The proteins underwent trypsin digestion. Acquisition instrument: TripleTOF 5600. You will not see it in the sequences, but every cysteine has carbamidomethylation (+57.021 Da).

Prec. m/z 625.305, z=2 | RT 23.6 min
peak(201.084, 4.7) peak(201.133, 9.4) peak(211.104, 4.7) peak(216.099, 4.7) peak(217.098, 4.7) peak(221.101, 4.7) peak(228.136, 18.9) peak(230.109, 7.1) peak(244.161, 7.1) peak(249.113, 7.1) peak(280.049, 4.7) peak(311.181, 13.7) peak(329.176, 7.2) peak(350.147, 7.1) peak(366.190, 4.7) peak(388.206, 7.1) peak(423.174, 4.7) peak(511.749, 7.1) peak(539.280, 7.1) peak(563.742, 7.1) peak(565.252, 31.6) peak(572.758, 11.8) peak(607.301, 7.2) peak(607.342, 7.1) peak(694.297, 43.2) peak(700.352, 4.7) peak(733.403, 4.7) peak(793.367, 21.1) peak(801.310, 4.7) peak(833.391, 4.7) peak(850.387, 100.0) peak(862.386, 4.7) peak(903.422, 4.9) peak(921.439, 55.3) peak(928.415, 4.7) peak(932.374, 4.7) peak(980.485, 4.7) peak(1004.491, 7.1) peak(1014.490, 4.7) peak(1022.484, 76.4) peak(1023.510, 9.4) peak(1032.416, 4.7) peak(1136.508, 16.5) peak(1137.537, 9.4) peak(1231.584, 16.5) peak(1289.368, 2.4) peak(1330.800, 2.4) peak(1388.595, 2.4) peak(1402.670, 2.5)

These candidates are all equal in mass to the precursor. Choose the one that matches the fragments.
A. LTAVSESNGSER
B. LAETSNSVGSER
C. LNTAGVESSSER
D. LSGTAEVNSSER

Select C (LNTAGVESSSER). Match counts for b and y ions: 1 for A, 1 for B, 10 for C and 1 for D.

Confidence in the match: 99%
Fragment matches:
mz,ion
211.104,b2-NH3
216.099,internal NT
228.136,b2
329.176,b3
511.749,y10²⁺
539.280,b6-NH3
565.252,y5
694.297,y6
793.367,y7
850.387,y8
903.422,y9-H2O
921.439,y9
1022.484,y10
1136.508,y11